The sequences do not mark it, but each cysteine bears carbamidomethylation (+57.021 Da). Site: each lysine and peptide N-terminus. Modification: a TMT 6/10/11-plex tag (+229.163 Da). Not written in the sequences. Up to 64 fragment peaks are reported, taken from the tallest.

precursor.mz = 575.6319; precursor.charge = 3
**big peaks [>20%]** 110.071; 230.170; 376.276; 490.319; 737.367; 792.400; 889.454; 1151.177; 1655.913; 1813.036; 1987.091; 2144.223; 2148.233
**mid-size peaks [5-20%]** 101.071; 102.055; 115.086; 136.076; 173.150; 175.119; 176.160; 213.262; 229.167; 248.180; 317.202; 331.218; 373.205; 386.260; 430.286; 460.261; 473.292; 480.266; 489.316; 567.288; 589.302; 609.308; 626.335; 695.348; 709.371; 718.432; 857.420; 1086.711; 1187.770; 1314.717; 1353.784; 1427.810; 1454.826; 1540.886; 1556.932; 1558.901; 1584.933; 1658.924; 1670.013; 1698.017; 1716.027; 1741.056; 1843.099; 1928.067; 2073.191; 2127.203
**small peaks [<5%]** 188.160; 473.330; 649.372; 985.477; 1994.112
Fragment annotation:
y1 +R 175.119
y5 567.288
y6 +Q 695.348
y7 +P 792.400
y8 +P 889.454
b1 +S 317.202
b2 +Y 480.266
b3 +E 609.308
b4 +Q 737.367
a4 709.371
immonium Q 101.071
immonium E 102.055
immonium Y 136.076
tag ion 230.170
Call: SYEQVPPQGFTSR
Assignment confidence: 90%
PTMs: only the fixed ones
Chemical formula: C74[13C]4H118N19[15N]O24
Theoretical neutral mass: 1723.8732 Da
Precursor mass error: +0.4 ppm
Matched intensity: 26%
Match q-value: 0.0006
From protein: Tight junction protein 1 (TJP1, Q07157)
Taxon: Homo sapiens
Order not shown by the fragments: G9-S12

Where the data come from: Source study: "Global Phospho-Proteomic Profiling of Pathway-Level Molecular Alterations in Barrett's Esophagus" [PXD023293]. The material is from Homo sapiens. Conditions of this sample: material: esophageal biopsy; multiplexed: Barrett's esophagus, paired adjacent normal and non-Barrett's control biopsies. The digestion used trypsin. Instrument of acquisition: Q Exactive HF-X. The software merged each recognised isotope cluster into one peak at charge 1.